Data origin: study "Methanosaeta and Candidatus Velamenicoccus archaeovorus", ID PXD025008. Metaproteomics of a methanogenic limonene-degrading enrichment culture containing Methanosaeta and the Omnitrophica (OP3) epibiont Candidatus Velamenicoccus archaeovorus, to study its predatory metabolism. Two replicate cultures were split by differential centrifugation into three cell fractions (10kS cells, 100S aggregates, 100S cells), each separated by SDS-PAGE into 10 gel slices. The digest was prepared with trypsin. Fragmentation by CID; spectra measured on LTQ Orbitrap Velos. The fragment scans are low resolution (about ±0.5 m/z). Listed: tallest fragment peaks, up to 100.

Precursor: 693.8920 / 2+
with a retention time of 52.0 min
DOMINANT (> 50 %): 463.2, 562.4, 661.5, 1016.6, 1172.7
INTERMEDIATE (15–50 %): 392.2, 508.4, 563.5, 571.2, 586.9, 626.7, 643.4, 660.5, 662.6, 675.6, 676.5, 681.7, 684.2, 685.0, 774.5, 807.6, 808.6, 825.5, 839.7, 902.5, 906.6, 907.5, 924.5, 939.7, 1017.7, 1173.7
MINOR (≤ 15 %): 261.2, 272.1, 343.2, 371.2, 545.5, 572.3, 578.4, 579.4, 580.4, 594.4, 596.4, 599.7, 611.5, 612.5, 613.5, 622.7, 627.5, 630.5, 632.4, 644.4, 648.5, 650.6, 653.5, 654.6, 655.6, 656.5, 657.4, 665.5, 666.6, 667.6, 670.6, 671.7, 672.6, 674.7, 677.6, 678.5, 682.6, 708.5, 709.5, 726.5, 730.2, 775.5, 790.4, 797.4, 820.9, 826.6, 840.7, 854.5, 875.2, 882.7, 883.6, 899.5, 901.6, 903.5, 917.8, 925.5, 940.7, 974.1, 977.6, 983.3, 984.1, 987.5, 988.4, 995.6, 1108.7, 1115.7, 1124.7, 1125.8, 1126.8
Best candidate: TLGVNQLVVAMNK, 0.99
Mods: none
Formula: C60H107N17O18S
Monoisotopic mass: 1385.7701 Da
Precursor mass error: -0.4 ppm
Matched intensity: 54%
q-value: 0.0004
Measured neutral mass: 1385.769 Da
Peak assignments:
261.2	y2
272.1	b3
343.2	a4
371.2	b4
392.2	y3
463.2	y4
562.4	y5
563.5	y5 13C
586.9	y11++
596.4	b6-NH3
643.4	y12++ or y6-H2O
661.5	y6
662.6	y6 13C
685.0	p-H2O++
708.5	b7-H2O
726.5	b7
774.5	y7
775.5	y7 13C
797.4	a8
807.6	b8-H2O
825.5	b8
826.6	b8 13C
902.5	y8
903.5	y8 13C
906.6	b9-H2O
924.5	b9
925.5	b9 13C
977.6	b10-H2O
995.6	b10
1016.6	y9
1017.7	y9 13C
1108.7	b11-H2O
1115.7	y10
1172.7	y11
1173.7	y11 13C